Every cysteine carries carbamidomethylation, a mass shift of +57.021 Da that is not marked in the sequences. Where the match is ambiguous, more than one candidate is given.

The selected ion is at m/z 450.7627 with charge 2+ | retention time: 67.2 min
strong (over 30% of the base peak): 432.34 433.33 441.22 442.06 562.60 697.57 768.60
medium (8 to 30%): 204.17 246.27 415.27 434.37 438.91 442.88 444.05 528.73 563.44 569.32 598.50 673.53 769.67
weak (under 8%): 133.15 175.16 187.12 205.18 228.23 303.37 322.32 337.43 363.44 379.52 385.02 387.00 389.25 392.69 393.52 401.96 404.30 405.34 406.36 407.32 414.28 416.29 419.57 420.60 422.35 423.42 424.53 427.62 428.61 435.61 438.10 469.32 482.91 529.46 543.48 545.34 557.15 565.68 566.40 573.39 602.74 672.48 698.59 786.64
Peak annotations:
y1: 133.15
y2: 204.17
y3: 303.37
y4: 432.34
y5: 545.34
y6: 673.53
b3: 228.23
b6: 598.50
b7: 697.57
b8: 768.60
y4-H2O: 414.28
y4-NH3 or y8 2+: 415.27
b7 M+1: 698.59
b8 M+1: 769.67
Sequence: AGVKLEVAN
Probability correct: 99%
Modified residues: none
Chemical formula: C39H69N11O13
Calculated monoisotopic mass: 899.5076 Da
Precursor mass error: +3.6 ppm
Cleavages seen: 6 of 8
Protein's organism: Homo sapiens
Measured neutral mass: 899.511 Da
Residues the ladder does not order: A1-V3

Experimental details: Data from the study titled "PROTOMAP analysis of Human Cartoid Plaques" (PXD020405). Biological source: Homo sapiens. Recorded for this sample: material: carotid atherosclerotic plaque tissue; clinical group: carotid atherosclerosis; method: SDS-PAGE in-gel tryptic digest, label-free LC-MS/MS; fraction: gel band 6. Digestion of the proteins employed trypsin. Fragmentation used: CID. Fragment masses are of low resolution, good to about 0.5 m/z.